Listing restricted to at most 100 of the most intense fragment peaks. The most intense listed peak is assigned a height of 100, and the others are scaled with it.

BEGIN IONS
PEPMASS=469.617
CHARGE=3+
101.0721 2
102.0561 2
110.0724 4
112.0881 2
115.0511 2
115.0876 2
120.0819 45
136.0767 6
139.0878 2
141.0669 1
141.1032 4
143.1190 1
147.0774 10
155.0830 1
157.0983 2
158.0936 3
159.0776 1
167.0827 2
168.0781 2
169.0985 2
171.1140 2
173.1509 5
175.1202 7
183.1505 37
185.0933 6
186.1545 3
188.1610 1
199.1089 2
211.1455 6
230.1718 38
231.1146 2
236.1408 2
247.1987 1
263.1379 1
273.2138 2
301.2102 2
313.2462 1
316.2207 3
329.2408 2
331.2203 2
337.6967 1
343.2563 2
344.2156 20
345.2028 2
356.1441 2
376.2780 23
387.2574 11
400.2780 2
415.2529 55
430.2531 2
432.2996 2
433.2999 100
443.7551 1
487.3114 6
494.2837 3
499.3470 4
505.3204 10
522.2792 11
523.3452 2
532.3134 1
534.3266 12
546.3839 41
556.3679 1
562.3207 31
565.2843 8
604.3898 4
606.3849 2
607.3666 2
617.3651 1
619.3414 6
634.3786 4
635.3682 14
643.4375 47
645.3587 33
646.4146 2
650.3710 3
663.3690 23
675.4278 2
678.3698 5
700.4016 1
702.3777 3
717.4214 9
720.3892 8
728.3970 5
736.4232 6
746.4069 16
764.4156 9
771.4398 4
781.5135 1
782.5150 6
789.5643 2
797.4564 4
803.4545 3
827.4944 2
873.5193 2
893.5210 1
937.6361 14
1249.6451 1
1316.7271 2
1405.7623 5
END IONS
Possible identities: {"[+229.1629]-NAFTTPIGK[+229.1629]": "secure, 99%"}
Mods: a TMT 6/10/11-plex tag on the N-terminus and a TMT 6/10/11-plex tag on K9
Elemental formula: C59[13C]8H109N13[15N]2O17
Share of listed intensity explained: 68%
Bonds covered: 8 of 8
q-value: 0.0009
Protein match: ABC-type transporter, periplasmic component: HAAT family (livK1, Q0K8G3)
Measured neutral mass: 1405.829 Da
Peak annotations: 433.30 [y2+], 415.25 [b2+], 643.44 [y4+], 120.08 [Imm-F], 546.38 [y3+], 230.17 [intact tag], 183.15 [int. PI-CO], 645.36 [b4-H2O+], 562.32 [b3+], 663.37 [b4+], 376.28 [y1+], 344.22 [b1+], 746.41 [b5-H2O+], 534.33 [a3+], 387.26 [a2+], 764.42 [b5+], 211.15 [int. PI], 736.42 [a5+], 316.22 [a1+], 171.11 [int. IG], 199.11 [int. TP], 143.12 [int. IG-CO]

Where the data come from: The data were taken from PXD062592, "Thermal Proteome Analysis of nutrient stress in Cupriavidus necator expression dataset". The material is from Cupriavidus necator H16. The sample: strain: H16; material: cells. The proteins underwent trypsin digestion. Spectra were acquired on Q Exactive. Multiply charged fragments may be listed at their singly charged m/z, since the data were charge-deconvoluted.